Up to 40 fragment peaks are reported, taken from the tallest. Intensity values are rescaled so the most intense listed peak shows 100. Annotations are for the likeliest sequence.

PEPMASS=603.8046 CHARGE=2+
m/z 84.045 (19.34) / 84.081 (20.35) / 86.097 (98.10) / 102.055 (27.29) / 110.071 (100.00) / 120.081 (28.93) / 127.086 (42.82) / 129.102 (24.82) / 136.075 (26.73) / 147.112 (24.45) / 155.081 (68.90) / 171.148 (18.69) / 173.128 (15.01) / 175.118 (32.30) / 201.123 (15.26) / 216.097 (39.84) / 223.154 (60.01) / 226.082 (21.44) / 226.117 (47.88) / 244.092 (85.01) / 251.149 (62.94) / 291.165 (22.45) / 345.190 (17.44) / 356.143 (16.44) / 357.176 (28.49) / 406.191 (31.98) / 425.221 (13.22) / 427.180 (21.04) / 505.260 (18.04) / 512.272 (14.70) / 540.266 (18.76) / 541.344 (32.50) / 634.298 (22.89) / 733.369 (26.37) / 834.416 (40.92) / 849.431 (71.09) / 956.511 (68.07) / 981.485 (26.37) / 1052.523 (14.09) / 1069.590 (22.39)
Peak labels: 84.045 imm. E-H2O, 84.081 imm. K-NH3, 102.055 imm. E, 120.081 imm. F, 127.086 a2, 129.102 y1-H2O, 147.112 y1, 155.081 b2, 226.117 b3, 291.165 y3, 406.191 y4, 505.260 y5, 634.298 y6, 733.369 y7, 834.416 y8, 981.485 y9, 1052.523 y10
Potential peptides:
1. GPAFTVEVDGSK: 99%
Modified residues: none
Chemical formula: C53H83N13O19
Explained intensity: 36%
Cleavages seen: 9 of 11
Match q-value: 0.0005
Source protein: Propionyl-CoA carboxylase alpha chain, mitochondrial (Pcca, Q91ZA3)
Location: 574-585
Measured neutral mass: 1205.595 Da
Cleavage: one end was not made by the enzyme
Order not fixed by the main ion series: G1-P2, G10-S11

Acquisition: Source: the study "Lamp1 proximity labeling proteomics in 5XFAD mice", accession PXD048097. The origin of the sample is Mus musculus. Recorded for this sample: treatment: proximity labeling with Lamp1 bait. Digested with trypsin. Data were collected with HCD fragmentation on Q Exactive.